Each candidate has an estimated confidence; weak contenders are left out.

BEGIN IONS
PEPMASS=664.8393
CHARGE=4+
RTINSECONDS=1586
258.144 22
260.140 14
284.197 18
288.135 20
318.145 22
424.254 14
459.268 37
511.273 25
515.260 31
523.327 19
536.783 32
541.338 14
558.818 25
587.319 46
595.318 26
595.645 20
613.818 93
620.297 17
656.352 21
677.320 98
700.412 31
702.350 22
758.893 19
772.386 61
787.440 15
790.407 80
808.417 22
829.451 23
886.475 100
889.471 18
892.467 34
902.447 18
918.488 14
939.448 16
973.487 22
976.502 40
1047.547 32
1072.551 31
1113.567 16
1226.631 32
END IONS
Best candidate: AKLEELQTEAPGYPGVADYLGHAAR
Estimated probability: 0.90
Other contenders: none
Formula: C118H182N32O38
Monoisotopic mass: 2655.3293 Da
Precursor mass error: -0.4 ppm
Matched intensity: 30%
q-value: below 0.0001
From protein: FHA domain protein (MXAN_4648, Q1D3F9)
Location: 265-289
Protein's organism: Myxococcus xanthus
Observed mass: 2655.328 Da
Explained peaks:
318.145,internal-PGY
424.254,b4-H2O
511.273,y5
515.260,y15³⁺
536.783,y10²⁺
613.818,y12²⁺
772.386,y15²⁺
902.447,y8
973.487,y9
1072.551,y10
1226.631,y12

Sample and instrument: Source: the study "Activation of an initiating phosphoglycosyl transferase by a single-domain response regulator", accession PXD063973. Biological source: Myxococcus xanthus DK 1622. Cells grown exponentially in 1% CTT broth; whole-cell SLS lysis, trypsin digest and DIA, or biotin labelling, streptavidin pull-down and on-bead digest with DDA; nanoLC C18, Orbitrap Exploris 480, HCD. Experimental condition: strain: DK1622 background; material: cells. Peptides were produced with trypsin as the protease. The mass spectrometer used was Orbitrap Exploris 480, with HCD as the fragmentation method.